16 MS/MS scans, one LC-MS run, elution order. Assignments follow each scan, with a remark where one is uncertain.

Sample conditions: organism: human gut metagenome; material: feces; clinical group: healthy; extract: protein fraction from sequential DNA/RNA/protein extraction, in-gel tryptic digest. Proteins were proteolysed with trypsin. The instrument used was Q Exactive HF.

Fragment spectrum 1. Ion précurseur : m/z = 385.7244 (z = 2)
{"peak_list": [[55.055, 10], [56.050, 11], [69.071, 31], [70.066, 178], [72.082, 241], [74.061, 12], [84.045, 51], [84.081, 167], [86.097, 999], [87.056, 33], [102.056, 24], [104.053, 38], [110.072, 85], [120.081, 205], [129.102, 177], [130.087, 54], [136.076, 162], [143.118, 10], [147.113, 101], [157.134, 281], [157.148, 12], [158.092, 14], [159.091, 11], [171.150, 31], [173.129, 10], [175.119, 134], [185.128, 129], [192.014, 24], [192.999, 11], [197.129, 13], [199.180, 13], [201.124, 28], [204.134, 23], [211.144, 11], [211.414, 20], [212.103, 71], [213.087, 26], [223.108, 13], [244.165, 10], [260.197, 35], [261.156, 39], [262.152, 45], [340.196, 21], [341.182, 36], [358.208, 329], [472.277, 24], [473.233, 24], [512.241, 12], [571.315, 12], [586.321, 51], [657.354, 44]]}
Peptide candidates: {"LANPDLK": "possible, 40%", "IANPDLK": "possible, 40%"}
The sequence fits with Ile and with Leu.
Peak assignments, taking the likeliest candidate: 70.07 = immonium P | 84.08 = immonium K-NH3 | 86.10 = immonium L/I | 87.06 = immonium N | 129.10 = y1-H2O | 130.09 = y1-NH3 | 147.11 = y1 | 157.13 = a2 | 185.13 = b2 | 212.10 = int. NP | 213.09 = int. PD | 260.20 = y2 | 472.28 = y4 | 586.32 = y5 | 657.35 = y6

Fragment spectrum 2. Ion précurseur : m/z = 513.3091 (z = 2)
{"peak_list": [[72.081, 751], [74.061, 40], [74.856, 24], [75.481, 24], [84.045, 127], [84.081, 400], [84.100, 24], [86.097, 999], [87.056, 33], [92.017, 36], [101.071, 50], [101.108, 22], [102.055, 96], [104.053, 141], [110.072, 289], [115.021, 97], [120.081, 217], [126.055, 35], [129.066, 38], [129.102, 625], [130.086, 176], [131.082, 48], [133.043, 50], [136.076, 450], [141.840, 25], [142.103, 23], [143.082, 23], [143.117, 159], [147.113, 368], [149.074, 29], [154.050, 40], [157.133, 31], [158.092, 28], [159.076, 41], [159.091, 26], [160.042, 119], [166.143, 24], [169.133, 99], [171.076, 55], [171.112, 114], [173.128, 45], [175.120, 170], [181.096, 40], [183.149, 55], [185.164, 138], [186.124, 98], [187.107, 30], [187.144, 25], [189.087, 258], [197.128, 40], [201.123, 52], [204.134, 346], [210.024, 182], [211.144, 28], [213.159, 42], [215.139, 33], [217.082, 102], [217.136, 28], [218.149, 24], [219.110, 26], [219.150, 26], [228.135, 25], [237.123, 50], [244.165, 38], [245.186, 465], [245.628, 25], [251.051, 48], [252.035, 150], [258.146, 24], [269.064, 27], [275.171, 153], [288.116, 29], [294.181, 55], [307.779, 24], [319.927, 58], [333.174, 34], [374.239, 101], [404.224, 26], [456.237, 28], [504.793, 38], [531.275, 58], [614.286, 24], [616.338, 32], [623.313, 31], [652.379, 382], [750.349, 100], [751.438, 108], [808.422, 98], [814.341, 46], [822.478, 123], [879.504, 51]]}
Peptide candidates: {"RVPLADVAGK": "possible, 50%"}
Peak assignments: 72.08 = immonium V | 84.08 = immonium K-NH3 | 86.10 = immonium L/I | 101.11 = immonium K | 129.10 = y1-H2O | 130.09 = y1-NH3 | 147.11 = y1 | 186.12 = y2-H2O | 187.11 = y2-NH3 | 204.13 = y2 | 228.14 = int. VAG | 258.15 = y3-NH3 | 275.17 = y3 | 374.24 = y4 | 504.79 = precursor-NH3(2+) | 652.38 = b6 | 751.44 = b7 | 822.48 = b8 | 879.50 = b9

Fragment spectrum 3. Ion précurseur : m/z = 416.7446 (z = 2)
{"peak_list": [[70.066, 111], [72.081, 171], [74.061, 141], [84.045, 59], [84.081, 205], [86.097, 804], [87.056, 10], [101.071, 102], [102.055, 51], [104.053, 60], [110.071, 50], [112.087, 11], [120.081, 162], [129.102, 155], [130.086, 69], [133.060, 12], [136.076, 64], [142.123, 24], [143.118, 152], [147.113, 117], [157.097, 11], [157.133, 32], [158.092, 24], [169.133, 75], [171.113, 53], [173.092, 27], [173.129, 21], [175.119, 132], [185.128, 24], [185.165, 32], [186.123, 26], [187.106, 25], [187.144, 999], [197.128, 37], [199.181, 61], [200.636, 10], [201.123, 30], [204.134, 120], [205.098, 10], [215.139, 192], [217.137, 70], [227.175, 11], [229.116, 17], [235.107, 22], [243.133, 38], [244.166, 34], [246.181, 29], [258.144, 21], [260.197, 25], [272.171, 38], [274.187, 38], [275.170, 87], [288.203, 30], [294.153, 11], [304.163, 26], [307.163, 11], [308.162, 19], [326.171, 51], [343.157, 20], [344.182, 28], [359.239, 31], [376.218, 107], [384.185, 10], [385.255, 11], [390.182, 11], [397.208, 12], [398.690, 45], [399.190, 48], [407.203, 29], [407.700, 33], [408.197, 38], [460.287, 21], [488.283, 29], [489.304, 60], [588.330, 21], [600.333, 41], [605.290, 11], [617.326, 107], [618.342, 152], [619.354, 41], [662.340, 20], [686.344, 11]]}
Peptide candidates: {"TLELTAGK": "probable, 95%"}
Share of listed intensity explained: 60%
Residues the ladder does not order: T1-L2
Peak assignments: 74.06 = a1 | 84.05 = immonium E-H2O | 84.08 = immonium K-NH3 | 86.10 = immonium L/I | 102.06 = immonium E | 129.10 = y1-H2O | 130.09 = y1-NH3 | 147.11 = y1 | 173.09 = int. TA | 186.12 = y2-H2O | 187.11 = y2-NH3 | 187.14 = a2 | 197.13 = b2-H2O | 204.13 = y2 | 215.14 = b2 | 243.13 = int. LE | 258.14 = y3-NH3 | 275.17 = y3 | 326.17 = b3-H2O | 344.18 = b3 | 376.22 = y4 | 489.30 = y5 | 600.33 = y6-H2O | 618.34 = y6

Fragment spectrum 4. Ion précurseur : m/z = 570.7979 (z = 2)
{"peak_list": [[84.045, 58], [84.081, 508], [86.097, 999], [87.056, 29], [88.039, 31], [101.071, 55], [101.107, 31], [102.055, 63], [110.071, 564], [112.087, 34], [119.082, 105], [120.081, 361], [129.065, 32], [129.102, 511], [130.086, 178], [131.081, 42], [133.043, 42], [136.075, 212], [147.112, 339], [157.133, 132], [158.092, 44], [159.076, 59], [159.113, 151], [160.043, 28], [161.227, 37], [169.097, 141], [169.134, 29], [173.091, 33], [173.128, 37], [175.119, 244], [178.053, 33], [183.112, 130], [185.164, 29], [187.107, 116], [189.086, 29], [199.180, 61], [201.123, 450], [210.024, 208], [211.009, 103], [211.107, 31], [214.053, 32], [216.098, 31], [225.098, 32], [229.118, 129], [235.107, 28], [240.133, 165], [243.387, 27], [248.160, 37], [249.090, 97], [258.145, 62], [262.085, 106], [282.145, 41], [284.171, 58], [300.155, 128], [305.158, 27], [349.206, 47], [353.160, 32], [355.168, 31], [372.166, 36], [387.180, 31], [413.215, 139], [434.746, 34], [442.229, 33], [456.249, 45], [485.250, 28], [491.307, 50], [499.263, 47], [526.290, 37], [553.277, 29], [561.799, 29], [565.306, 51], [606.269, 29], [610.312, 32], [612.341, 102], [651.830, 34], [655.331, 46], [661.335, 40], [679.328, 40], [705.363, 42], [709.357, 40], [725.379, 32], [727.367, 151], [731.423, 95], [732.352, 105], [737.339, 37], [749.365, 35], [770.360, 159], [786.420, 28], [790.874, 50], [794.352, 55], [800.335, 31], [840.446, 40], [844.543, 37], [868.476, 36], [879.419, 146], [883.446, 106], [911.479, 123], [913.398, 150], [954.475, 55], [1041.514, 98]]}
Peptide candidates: {"VSALDEIHEK": "probable, 95%"}
Share of listed intensity explained: 47%
Residues the ladder does not order: H8-E9
Peak assignments: 84.05 = immonium E-H2O | 84.08 = immonium K-NH3 | 86.10 = immonium L/I | 88.04 = immonium D | 101.11 = immonium K | 102.06 = immonium E | 110.07 = immonium H | 129.10 = y1-H2O | 130.09 = y1-NH3 | 147.11 = y1 | 159.11 = a2 | 169.10 = b2-H2O | 187.11 = b2 | 240.13 = b3-H2O | 258.15 = b3 | 300.16 = int. ALD | 413.22 = y3 | 442.23 = y7(2+) | 526.29 = y4 | 561.80 = precursor-H2O(2+) | 655.33 = y5 | 770.36 = y6 | 883.45 = y7 | 954.48 = y8 | 1041.51 = y9

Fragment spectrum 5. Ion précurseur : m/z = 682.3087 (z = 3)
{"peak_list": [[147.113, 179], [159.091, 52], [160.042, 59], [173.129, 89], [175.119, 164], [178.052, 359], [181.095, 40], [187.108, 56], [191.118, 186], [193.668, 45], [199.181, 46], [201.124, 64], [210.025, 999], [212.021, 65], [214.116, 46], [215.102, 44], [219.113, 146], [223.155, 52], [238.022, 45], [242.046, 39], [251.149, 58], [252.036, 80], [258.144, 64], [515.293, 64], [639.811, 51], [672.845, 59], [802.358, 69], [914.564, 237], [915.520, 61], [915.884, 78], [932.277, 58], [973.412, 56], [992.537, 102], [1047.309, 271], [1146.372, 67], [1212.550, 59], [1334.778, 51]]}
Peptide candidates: not identified

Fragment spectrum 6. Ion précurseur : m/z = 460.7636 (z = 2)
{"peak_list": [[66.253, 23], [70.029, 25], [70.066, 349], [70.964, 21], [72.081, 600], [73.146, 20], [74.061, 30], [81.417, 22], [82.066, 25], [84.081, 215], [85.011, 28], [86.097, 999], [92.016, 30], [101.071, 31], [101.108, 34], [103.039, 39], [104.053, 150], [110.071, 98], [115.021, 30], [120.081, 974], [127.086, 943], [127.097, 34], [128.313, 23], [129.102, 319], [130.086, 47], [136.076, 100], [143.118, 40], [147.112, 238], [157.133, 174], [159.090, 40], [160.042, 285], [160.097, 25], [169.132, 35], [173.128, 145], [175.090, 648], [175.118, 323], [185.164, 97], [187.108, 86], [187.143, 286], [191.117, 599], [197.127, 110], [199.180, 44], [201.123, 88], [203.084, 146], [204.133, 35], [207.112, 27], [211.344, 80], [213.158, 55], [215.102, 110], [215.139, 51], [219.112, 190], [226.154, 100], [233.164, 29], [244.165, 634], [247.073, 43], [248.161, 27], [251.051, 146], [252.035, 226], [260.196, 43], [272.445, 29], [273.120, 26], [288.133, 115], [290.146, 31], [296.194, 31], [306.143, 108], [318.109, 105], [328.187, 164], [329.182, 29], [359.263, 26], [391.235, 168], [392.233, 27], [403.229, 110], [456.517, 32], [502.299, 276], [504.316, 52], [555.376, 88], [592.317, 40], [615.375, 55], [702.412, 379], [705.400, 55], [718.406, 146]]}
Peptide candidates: {"AFSLVIDR": "probable, 85%"}
Share of listed intensity explained: 40%
Residues the ladder does not order: A1-F2
Peak assignments: 72.08 = immonium V | 86.10 = immonium L/I | 120.08 = immonium F | 175.12 = y1 | 191.12 = a2 | 219.11 = b2 | 273.12 = y2-NH3 | 288.13 = b3-H2O | 290.15 = y2 | 306.14 = b3 | 328.19 = int. VID | 403.23 = y3 | 502.30 = y4 | 615.38 = y5 | 702.41 = y6

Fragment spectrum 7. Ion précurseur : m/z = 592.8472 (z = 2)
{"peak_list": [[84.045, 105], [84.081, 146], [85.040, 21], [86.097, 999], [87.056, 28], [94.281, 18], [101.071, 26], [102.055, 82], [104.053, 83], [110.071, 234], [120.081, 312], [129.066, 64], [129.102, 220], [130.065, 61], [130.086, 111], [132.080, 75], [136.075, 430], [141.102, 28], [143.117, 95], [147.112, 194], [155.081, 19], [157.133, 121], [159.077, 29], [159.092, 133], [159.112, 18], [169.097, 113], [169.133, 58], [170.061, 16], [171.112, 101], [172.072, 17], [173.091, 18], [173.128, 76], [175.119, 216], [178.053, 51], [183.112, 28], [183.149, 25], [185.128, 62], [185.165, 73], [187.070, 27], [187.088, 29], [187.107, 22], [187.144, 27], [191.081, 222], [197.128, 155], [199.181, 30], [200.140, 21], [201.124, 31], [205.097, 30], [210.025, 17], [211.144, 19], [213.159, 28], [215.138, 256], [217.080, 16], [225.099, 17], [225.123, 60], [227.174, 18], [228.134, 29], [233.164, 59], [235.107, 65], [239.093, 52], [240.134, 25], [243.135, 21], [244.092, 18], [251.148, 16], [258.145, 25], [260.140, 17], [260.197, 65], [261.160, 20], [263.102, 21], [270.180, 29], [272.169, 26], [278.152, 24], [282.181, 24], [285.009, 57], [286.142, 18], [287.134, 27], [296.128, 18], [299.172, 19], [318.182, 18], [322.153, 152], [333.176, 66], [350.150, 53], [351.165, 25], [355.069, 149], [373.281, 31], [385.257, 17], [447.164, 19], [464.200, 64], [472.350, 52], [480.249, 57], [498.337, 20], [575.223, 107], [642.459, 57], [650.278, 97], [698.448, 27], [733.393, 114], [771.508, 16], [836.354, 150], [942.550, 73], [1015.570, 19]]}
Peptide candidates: {"EIGNEGIVLLK": "probable, 90%"}
Share of listed intensity explained: 34%
Residues the ladder does not order: E1-I2, G3-N4, G6-I7
Peak assignments: 84.05 = immonium E-H2O | 84.08 = immonium K-NH3 | 86.10 = immonium L/I | 87.06 = immonium N | 102.06 = a1 | 129.10 = y1-H2O | 130.09 = y1-NH3 | 147.11 = y1 | 215.14 = a2 | 225.12 = b2-H2O | 243.14 = b2 | 260.20 = y2 | 270.18 = int. GIV | 373.28 = y3 | 472.35 = y4 | 642.46 = y6 | 771.51 = y7 | 942.55 = y9

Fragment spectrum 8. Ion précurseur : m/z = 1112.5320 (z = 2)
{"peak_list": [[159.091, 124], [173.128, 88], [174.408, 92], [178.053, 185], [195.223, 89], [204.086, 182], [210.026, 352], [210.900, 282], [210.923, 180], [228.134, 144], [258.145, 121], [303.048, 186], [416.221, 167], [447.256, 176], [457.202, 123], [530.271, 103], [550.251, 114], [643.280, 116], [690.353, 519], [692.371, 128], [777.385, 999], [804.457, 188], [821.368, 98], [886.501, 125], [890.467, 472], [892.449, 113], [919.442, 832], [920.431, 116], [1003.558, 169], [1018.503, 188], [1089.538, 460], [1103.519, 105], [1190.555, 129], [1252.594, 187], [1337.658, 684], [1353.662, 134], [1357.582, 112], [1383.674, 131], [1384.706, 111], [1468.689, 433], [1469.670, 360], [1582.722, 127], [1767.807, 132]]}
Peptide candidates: not identified

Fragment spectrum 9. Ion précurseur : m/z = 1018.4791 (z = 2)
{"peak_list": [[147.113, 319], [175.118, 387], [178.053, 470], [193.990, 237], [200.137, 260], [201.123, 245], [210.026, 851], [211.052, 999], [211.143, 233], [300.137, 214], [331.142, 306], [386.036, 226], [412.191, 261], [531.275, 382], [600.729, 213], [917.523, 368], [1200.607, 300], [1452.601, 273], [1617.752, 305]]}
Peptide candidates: no confident match

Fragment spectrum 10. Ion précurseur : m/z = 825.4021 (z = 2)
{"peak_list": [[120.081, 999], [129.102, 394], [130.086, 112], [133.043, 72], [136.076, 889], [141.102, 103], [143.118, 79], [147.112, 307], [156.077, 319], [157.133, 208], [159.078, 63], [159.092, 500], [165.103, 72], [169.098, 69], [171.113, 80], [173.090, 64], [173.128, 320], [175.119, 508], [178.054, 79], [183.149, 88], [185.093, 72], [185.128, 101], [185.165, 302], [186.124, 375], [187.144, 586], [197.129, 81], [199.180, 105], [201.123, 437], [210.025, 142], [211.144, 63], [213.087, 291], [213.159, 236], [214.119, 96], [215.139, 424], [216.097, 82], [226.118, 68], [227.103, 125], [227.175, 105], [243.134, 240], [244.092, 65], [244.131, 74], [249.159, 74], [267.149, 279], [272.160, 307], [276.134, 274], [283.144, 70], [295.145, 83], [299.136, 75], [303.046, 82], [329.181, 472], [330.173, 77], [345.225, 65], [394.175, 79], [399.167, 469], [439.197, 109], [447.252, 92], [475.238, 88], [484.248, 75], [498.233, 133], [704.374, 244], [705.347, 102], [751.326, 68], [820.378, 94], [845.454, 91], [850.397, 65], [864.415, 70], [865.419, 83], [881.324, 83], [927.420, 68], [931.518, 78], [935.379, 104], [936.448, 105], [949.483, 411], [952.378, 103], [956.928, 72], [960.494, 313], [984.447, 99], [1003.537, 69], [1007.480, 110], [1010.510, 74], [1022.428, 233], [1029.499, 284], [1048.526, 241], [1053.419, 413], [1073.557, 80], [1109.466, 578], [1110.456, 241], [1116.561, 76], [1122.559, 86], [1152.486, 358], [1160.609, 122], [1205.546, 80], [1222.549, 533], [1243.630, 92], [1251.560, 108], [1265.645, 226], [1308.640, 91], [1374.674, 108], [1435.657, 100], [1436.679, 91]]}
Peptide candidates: no peptide assigned

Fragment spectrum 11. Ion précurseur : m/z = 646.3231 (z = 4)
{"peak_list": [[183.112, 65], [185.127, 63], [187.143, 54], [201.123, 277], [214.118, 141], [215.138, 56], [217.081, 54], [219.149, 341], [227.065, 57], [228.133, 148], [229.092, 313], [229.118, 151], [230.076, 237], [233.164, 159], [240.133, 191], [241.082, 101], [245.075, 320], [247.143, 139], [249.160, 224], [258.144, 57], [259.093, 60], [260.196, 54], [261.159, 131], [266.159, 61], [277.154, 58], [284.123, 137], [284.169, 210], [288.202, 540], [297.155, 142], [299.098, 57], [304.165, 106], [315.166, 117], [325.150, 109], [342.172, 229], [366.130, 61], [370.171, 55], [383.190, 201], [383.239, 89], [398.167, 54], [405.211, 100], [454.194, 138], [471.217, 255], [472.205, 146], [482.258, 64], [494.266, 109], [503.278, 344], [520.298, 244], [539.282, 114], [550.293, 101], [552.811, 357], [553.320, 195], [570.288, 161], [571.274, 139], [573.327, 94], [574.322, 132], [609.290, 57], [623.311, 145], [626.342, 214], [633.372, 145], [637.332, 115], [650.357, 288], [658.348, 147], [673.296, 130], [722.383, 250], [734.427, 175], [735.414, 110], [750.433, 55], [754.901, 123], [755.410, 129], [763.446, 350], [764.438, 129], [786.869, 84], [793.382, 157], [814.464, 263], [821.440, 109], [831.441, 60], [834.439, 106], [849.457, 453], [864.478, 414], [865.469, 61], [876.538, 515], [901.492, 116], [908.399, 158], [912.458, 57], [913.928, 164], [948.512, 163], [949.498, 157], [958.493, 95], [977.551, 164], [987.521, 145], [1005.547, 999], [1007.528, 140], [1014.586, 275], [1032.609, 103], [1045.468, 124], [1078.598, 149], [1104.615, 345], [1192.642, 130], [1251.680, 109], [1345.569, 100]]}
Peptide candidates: {"FKPGEVVPGVNIGGWHDAGDFDLR": "probable, 85%"}
Share of listed intensity explained: 10%
Residues the ladder does not order: F1-V6, P8-V10, N11-I12, G13-W15, A18-D20, F21-D22, L23-R24
Peak assignments: 288.20 = y2 | 550.29 = y4 | 609.29 = y17(3+) | 658.35 = b6 | 673.30 = y12(2+) | 786.87 = y14(2+) | 793.38 = y7 | 908.40 = y8 | 1045.47 = y9 | 1345.57 = y12

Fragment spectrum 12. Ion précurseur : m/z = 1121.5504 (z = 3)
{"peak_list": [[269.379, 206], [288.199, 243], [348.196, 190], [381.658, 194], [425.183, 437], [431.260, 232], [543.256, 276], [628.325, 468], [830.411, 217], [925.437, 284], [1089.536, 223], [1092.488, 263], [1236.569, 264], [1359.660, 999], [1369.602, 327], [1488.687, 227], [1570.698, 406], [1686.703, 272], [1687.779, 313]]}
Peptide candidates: unknown

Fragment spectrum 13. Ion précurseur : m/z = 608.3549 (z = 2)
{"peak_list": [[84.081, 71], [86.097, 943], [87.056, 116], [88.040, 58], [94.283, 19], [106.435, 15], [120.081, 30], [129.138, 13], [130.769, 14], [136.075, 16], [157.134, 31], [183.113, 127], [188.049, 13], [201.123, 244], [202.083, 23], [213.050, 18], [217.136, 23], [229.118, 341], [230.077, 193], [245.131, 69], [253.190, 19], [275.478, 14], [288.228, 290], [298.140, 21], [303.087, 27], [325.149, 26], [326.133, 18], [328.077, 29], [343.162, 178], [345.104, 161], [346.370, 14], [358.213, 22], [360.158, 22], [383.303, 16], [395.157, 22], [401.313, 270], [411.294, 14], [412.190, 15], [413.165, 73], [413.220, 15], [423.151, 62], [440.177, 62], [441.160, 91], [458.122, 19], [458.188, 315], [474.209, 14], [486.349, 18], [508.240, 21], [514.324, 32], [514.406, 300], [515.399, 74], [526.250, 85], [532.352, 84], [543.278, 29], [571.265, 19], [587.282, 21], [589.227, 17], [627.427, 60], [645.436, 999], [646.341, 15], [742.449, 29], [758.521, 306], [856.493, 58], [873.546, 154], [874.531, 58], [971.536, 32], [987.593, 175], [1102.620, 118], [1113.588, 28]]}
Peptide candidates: not identified

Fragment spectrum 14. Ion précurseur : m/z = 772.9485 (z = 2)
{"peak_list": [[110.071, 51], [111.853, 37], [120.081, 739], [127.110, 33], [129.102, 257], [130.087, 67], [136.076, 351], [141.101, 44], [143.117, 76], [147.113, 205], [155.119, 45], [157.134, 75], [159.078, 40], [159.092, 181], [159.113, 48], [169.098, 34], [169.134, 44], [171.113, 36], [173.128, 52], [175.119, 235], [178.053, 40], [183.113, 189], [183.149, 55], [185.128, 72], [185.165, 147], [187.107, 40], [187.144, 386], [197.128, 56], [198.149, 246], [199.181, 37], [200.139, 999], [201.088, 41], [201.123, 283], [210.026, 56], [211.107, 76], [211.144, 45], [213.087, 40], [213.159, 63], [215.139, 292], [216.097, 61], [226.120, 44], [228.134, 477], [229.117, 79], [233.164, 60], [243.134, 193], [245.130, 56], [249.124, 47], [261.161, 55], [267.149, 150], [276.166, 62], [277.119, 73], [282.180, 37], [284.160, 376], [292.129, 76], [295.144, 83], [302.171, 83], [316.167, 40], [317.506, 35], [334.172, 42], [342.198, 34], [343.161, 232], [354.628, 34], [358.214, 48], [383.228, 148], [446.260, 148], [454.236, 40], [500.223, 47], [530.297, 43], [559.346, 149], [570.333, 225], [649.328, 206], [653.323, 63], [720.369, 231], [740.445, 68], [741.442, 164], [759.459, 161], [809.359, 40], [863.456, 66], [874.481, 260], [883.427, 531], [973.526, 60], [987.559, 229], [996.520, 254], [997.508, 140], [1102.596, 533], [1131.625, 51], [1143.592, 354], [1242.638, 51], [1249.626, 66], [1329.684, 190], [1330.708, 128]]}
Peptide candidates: unknown

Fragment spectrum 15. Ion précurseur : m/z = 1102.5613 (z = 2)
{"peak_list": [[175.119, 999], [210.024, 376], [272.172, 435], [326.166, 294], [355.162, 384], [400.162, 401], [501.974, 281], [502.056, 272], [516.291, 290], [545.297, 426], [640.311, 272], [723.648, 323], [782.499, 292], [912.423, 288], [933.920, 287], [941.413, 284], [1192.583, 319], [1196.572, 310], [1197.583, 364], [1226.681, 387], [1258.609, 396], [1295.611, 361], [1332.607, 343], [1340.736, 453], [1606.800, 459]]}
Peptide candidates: no peptide assigned

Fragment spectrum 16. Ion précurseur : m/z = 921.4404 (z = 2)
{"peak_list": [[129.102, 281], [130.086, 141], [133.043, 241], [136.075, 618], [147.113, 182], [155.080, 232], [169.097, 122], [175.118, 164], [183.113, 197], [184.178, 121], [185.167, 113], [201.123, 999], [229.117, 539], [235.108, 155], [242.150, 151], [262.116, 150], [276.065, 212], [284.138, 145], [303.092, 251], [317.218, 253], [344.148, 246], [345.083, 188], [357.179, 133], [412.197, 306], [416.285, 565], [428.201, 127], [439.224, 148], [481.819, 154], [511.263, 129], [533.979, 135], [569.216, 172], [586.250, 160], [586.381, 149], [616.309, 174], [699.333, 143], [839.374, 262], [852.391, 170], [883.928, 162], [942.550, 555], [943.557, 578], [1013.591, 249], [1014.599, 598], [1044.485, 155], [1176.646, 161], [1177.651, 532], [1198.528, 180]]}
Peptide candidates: not identified